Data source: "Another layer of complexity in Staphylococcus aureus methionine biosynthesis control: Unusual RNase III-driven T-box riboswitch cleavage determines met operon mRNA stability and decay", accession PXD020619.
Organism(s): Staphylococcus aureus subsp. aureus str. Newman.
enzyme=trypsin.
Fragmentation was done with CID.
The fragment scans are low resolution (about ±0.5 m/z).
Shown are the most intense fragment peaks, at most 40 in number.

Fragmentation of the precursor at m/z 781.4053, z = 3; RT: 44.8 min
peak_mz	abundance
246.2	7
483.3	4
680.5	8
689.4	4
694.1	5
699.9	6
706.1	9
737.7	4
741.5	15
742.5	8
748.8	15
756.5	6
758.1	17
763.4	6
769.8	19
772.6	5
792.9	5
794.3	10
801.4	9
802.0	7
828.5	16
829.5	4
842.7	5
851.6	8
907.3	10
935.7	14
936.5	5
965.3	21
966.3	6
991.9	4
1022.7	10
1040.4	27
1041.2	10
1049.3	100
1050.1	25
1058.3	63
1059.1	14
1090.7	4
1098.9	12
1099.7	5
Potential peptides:
1) VKADVQDLNHGTVHSPSPVDVK (secure, 99%)
Modifications: none | Theoretical neutral mass: 2341.2026 Da | Mass error: -3.6 ppm | Intensity explained: 63% | Backbone bonds with an ion: 10 of 21 | Order taken from the database: V1-K2, V5-Q6, L8-V13, P16-D20
Explained peaks:
ion	m/z
y2	246.2
y7	741.5
y8	828.5
y15^2	794.3
y16^2	851.6
y18^2	965.3
y19^2	1022.7
y20^2	1058.3
y20^3	706.1
b7	756.5
b13^2	689.4
b14^2	758.1
b15^2	801.4
b20^2	1049.3
b21^2	1098.9
y21^3 or b14-H2O^2	748.8
y7 iso1	742.5
y8 iso1	829.5